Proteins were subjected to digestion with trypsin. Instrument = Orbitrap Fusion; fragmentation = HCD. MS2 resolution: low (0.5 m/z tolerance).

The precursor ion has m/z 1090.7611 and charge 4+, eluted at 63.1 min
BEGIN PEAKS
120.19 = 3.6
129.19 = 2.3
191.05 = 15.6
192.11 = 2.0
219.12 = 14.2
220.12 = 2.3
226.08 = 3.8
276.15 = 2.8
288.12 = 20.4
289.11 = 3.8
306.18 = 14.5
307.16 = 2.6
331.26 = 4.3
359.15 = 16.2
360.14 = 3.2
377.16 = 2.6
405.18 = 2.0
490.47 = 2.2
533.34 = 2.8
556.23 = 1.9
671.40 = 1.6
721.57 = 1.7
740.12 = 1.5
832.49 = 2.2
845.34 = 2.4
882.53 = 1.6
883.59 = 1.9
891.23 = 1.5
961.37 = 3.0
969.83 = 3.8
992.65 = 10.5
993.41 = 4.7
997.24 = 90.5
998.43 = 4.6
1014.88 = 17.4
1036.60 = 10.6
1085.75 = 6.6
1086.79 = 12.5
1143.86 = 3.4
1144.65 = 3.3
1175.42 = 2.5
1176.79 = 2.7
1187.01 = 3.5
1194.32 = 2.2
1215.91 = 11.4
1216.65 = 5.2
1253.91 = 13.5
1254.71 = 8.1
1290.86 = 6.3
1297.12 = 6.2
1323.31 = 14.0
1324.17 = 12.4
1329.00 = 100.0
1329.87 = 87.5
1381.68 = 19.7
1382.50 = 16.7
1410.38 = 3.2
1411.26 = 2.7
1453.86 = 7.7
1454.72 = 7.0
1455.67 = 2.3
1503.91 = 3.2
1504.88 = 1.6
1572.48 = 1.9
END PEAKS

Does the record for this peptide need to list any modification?
The answer is no.

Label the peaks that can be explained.
1329.00  y35^3
288.12  b3-H2O
1381.68  y23^2 or y37^3
359.15  b4-H2O
191.05  a2
306.18  b3
219.12  b2
1253.91  y33^3
1215.91  y32^3
1453.86  y25^2
969.83  y25^3
120.19  Imm-F
1143.86  y30^3
1410.38  y24^2
360.14  b4-H2O+i
961.37  y7
533.34  y4
276.15  y2
377.16  b4
845.34  y20^3
129.19  y1-H2O
832.49  y6
405.18  y3

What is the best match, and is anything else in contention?
AFSAPQNSESQAHVSGGGDDSSRPTVWYHETLEWLKEEK [0.98]

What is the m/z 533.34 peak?
The signal at m/z 533.34 corresponds to y4, namely the last 4 residues (KEEK), charge 1+.

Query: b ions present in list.
b2, b3 and b4.